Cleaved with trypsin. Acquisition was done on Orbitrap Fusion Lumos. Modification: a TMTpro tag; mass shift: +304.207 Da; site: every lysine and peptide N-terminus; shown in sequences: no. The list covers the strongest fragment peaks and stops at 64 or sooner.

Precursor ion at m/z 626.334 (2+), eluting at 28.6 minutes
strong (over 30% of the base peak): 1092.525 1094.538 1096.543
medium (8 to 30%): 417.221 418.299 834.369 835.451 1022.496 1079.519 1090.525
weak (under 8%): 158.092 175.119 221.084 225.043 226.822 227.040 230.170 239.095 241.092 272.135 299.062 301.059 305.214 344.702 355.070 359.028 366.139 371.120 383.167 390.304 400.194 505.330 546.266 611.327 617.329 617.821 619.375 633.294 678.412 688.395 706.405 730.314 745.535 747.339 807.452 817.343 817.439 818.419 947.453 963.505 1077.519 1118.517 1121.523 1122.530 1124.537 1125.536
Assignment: LSNSEQNR
Conf.: near certain
PTMs: only the fixed ones
Theoretical neutral mass: 1250.6540 Da
Share of listed intensity explained: 27%
Cleavages seen: 7 of 7
Precursor neutral mass: 1250.653 Da
Residues whose order the peaks leave open: none
Ions assigned: {"835.451": "b5", "834.369": "y7", "417.221": "y3", "418.299": "b1", "175.119": "y1", "617.821": "parent-NH3++", "706.405": "b4", "619.375": "b3", "617.329": "parent-H2O++", "272.135": "y2-NH3", "390.304": "a1", "963.505": "b6", "400.194": "y3-NH3", "305.214": "cleaved tag", "730.314": "y6-NH3", "633.294": "y5", "747.339": "y6", "807.452": "a5", "158.092": "y1-NH3", "505.330": "b2", "688.395": "b4-H2O", "817.439": "b5-H2O", "546.266": "y4", "678.412": "a4", "817.343": "y7-NH3", "818.419": "b5-NH3"}